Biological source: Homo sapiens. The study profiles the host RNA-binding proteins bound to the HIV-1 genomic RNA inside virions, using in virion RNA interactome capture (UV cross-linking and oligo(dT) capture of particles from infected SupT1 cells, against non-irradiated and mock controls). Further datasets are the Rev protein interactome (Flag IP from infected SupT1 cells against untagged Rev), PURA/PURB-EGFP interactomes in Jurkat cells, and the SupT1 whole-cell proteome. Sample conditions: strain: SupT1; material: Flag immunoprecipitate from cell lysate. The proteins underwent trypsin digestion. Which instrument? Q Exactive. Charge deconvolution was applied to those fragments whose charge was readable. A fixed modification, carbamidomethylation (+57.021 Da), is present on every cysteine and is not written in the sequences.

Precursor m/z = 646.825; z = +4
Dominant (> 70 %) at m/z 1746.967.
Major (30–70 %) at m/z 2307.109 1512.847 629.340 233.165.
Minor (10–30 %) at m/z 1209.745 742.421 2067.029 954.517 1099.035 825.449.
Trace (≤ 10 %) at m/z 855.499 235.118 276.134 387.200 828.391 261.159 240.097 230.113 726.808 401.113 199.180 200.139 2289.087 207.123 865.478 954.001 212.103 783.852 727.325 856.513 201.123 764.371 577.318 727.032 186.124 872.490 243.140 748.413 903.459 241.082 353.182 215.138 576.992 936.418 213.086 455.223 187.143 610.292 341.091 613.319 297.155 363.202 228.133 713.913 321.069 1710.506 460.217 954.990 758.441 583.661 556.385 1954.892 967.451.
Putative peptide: LFQECCPHSTDRVVLIGGKPDR, 99%
Theoretical neutral mass: 2583.2686 Da
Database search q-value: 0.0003
Protein: Heterogeneous nuclear ribonucleoprotein K (HNRNPK, P61978)
Taxon: Homo sapiens
Order not fixed by the main ion series: L1-F2, Q3-E4, S9-D11, R12-V14, G17-K19, P20-R22
Explained peaks: 186.124 [int(GK)] | 207.123 [int(PH-CO)] | 213.086 [int(PD)] | 228.133 [int(IGG)] | 233.165 [a2+] | 235.118 [int(PH)] | 261.159 [b2+] | 276.134 [int(FQ)] | 321.069 [int(CC)] | 363.202 [y7-NH3++] | 387.200 [y3+] | 460.217 [int(STDR)] | 629.340 [y6+] | 742.421 [y7+] | 748.413 [y14-NH3++] | 825.449 [y15++] | 855.499 [y8+] | 865.478 [y16-NH3++] | 954.001 [y17++] | 1209.745 [y11+] | 1512.847 [y14+] | 1746.967 [y16+] | 2067.029 [y18+] | 2307.109 [y20-NH3+]